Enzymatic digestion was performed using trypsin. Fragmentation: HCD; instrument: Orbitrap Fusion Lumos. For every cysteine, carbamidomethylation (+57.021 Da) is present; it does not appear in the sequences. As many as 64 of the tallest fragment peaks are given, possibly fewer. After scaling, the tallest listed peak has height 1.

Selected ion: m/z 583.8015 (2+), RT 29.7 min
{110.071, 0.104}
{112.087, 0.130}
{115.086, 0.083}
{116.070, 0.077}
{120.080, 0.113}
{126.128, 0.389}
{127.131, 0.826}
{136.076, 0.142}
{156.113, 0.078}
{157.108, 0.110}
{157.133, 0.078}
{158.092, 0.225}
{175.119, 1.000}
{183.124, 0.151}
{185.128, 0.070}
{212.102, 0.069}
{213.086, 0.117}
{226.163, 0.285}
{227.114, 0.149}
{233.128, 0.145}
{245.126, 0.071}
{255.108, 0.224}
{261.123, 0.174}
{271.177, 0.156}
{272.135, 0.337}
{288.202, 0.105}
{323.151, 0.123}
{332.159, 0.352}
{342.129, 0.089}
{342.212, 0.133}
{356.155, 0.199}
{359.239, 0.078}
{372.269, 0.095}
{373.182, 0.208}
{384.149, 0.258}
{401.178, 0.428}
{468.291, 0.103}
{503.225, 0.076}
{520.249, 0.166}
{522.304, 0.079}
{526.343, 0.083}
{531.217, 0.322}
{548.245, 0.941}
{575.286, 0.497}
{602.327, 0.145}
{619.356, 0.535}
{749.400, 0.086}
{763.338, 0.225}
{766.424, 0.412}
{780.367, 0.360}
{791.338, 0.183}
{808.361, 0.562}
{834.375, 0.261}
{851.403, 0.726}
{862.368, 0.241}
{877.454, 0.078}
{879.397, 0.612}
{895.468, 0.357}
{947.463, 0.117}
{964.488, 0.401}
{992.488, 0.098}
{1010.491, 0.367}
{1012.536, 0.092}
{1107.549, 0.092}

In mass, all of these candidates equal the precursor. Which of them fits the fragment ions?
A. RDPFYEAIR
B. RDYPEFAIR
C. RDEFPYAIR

It's C: RDEFPYAIR. Matched b and y fragment ions: 9 for A, 9 for B and 15 for C.

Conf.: 99%
Peak annotations: 112.087 = R-NH3 immonium, 120.080 = F immonium, 136.076 = Y immonium, 157.108 = y1-H2O+, 157.133 = internal AI-CO, 158.092 = y1-NH3+, 175.119 = y1+, 185.128 = internal AI, 233.128 = internal PY-CO, 245.126 = internal FP, 255.108 = b2-NH3+, 261.123 = internal PY, 271.177 = y2-NH3+, 272.135 = b2+, 288.202 = y2+, 323.151 = b5++, 332.159 = internal PYA, 342.212 = y3-NH3+, 359.239 = y3+, 373.182 = a3+, 384.149 = b3-NH3+, 401.178 = b3+, 520.249 = a4+, 522.304 = y4+, 531.217 = b4-NH3+, 548.245 = b4+, 575.286 = precursor-NH3++, 602.327 = y5-NH3+, 619.356 = y5+, 749.400 = y6-NH3+, 766.424 = y6+, 780.367 = a6+, 791.338 = b6-NH3+, 808.361 = b6+, 851.403 = a7+, 862.368 = b7-NH3+, 877.454 = y7-H2O+, 879.397 = b7+, 895.468 = y7+, 964.488 = a8+, 992.488 = b8+, 1010.491 = y8+